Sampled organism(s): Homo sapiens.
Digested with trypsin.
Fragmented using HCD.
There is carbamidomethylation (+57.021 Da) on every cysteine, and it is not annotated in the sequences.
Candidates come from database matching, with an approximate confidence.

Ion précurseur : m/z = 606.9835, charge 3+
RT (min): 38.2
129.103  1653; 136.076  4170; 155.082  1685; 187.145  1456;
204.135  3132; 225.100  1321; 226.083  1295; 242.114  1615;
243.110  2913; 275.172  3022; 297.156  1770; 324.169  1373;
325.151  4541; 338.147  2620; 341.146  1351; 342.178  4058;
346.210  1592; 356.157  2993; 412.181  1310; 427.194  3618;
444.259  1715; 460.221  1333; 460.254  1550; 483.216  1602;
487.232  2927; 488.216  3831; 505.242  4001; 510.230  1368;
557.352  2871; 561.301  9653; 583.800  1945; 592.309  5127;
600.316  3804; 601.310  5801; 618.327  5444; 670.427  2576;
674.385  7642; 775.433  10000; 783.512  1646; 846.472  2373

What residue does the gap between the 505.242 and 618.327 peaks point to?
The step is 113.085; leucine or isoleucine (L/I) has residue mass 113.084 and matches it.

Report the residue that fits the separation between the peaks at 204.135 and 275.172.
A residue mass of 71.037, that of alanine (A), matches the observed gap of 71.037.

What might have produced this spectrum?
QNVYIPGSNATLTNAAGK (very strong)

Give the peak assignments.
- 204.135: y2
- 275.172: y3
- 346.210: y4
- 460.254: y5
- 561.301: y6
- 674.385: y7
- 775.433: y8
- 846.472: y9
- 601.310: y13^2+
- 243.110: b2
- 342.178: b3
- 505.242: b4
- 618.327: b5
- 129.103: y1-H2O
- 592.309: y13-H2O^2+
- 225.100: b2-H2O
- 226.083: b2-NH3
- 324.169: b3-H2O
- 325.151: b3-NH3
- 487.232: b4-H2O
- 488.216: b4-NH3
- 600.316: b5-H2O
- 155.082: internal PG
- 242.114: internal PGS
- 356.157: internal PGSN
- 427.194: internal PGSNA
- 136.076: imm. Y

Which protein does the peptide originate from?
Protocadherin gamma-A1 (PCDHGA1, Q9Y5H4), residues 892 to 909; number of other genes with the same peptide: 21.

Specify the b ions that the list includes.
b2, b3, b4 and b5.